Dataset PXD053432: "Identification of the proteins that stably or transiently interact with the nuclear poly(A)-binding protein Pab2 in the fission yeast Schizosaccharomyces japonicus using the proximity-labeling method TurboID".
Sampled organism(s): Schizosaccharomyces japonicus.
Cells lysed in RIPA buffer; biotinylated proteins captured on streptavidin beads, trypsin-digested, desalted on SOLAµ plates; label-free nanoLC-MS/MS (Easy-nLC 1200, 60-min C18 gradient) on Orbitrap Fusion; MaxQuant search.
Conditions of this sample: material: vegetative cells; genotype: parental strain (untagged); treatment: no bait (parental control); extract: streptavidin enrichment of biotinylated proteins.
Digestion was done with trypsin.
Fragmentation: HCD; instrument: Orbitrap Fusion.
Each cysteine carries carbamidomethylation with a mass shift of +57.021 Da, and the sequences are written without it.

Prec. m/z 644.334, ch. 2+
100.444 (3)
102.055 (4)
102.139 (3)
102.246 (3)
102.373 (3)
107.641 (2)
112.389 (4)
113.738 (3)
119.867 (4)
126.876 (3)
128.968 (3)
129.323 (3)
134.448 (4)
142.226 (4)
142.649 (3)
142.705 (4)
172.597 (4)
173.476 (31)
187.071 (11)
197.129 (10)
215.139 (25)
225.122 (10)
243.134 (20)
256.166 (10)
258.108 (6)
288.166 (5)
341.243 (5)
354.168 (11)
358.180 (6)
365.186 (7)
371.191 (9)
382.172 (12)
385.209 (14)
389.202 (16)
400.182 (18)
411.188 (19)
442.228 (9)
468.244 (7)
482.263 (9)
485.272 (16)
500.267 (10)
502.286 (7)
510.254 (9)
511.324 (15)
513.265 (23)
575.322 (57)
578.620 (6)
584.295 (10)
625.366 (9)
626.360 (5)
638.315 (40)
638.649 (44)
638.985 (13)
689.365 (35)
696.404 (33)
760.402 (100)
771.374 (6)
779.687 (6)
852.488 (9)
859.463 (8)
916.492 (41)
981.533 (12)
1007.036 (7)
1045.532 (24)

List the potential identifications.
ELEGVANPIM(+15.99)AK
Est. probability: 99%

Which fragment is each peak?
a1 = 102.055, int EG = 187.071, a2 = 215.139, b2-H2O = 225.122, b2 = 243.134, b3-H2O = 354.168, int PIM(+15.99) = 358.180, y3 = 365.186, b4-H2O = 411.188, b5-H2O = 510.254, y5-CH4SO = 511.324, y5 = 575.322, y6-CH4SO = 625.366, y6 = 689.365, y7-CH4SO = 696.404, y7 = 760.402, y9-CH4SO = 852.488, y8 = 859.463, y9 = 916.492, y10-CH4SO = 981.533, y10 = 1045.532

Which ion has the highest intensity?
At m/z 760.402 the ion is y7, which denotes the last 7 residues (ANPIMAK), charge 1+.

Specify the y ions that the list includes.
y3, y5, y6, y7, y8, y9 and y10.

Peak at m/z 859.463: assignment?
Assignment for m/z 859.463: y8, i.e. the last 8 residues (VANPIMAK), charge 1+.

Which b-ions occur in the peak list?
b2.